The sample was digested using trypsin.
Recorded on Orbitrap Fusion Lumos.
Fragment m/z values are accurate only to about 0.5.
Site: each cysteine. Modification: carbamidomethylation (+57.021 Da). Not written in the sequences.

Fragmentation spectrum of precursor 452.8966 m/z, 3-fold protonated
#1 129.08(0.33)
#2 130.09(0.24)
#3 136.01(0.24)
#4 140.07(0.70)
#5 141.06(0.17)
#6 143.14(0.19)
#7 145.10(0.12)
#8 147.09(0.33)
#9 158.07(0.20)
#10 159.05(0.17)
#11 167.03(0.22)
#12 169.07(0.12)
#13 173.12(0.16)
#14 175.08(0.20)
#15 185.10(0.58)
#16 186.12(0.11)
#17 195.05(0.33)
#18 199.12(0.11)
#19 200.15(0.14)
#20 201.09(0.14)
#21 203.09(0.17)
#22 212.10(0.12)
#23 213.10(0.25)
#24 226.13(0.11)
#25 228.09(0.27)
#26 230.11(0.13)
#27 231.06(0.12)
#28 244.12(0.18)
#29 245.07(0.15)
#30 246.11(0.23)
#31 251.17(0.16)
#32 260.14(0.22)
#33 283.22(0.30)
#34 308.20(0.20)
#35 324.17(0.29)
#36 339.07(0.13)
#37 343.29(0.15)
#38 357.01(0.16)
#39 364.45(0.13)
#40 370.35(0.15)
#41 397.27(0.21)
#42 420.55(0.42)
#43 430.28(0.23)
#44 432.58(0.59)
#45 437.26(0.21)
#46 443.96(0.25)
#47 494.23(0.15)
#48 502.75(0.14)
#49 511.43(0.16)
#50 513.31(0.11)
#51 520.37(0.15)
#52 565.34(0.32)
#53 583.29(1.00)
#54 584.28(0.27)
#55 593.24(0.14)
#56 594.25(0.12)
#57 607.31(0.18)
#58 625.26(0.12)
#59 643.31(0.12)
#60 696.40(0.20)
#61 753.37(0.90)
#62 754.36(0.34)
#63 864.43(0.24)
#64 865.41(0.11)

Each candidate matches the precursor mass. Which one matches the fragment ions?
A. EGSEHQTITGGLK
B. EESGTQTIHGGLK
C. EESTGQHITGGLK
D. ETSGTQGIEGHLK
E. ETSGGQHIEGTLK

Candidate D: ETSGTQGIEGHLK. Count of matched b and y ions: 4 for A, 5 for B, 4 for C, 10 for D and 5 for E.

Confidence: 0.99
Marked peaks: {"147.09": "y1", "260.14": "y2", "397.27": "y3", "583.29": "y5", "696.40": "y6", "753.37": "y7", "520.37": "y10 2+", "129.08": "y1-H2O", "437.26": "y4-NH3", "213.10": "b2-H2O", "357.01": "b4-H2O", "203.09": "a2", "584.28": "y5 13C", "754.36": "y7 13C"}